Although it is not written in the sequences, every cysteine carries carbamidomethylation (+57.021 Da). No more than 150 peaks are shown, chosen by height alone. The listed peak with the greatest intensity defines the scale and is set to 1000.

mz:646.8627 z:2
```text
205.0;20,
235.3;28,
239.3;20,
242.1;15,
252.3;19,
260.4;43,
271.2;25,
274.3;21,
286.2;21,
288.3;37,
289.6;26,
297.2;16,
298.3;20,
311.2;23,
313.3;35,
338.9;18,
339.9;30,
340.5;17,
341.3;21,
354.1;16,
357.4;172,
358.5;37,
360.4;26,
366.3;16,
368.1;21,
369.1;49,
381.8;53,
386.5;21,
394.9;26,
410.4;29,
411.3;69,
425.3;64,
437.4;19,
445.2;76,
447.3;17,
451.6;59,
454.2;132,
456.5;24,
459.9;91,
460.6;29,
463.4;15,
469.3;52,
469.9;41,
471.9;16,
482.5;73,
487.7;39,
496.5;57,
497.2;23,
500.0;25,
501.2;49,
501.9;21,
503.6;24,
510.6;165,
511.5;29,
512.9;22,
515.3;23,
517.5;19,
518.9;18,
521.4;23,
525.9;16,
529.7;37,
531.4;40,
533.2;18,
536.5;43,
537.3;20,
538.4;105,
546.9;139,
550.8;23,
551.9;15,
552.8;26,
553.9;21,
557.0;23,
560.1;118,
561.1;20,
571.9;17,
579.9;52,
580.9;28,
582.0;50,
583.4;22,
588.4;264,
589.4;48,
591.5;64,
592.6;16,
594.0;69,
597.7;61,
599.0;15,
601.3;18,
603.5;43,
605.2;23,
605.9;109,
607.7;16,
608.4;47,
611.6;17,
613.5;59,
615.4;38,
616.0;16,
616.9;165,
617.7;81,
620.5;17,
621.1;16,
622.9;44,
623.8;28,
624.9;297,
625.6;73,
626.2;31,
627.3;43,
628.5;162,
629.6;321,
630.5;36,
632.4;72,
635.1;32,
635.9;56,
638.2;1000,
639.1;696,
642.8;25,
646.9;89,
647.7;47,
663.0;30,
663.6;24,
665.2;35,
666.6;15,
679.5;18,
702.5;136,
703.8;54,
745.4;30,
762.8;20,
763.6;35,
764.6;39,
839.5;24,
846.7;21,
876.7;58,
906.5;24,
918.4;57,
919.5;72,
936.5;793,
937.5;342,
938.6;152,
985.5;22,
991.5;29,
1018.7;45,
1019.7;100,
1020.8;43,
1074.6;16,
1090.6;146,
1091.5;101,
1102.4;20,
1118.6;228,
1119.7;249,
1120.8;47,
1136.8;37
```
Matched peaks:
y2 274.3
y5 531.4
y7 702.5
y8 839.5
y9 936.5
y10^2+ 546.9
b3 357.4
b4 454.2
b5 591.5
b9 906.5
b10 1019.7
b10^2+ 510.6
b11 1118.6
b11^2+ 560.1
y6-NH3 628.5
y9-H2O^2+ 459.9
y11-H2O^2+ 588.4
a11 1090.6
p-H2O^2+ 638.2
b3 isotope 358.5
b5 isotope 592.6
y9 isotope 937.5
b10 isotope 1020.8
ID: VTRPHGNSGIVR, 0.99
Molecular formula: C54H93N21O16
Cleavages seen: 8 of 11
Order taken from the database: V1-T2, G6-N7, S8-G9

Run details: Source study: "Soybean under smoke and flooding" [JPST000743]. The sample: organism: Glycine max. Peptides were generated by digestion with trypsin. Recorded on LTQ Orbitrap. Low-resolution MS/MS; allow 0.5 m/z on fragment masses.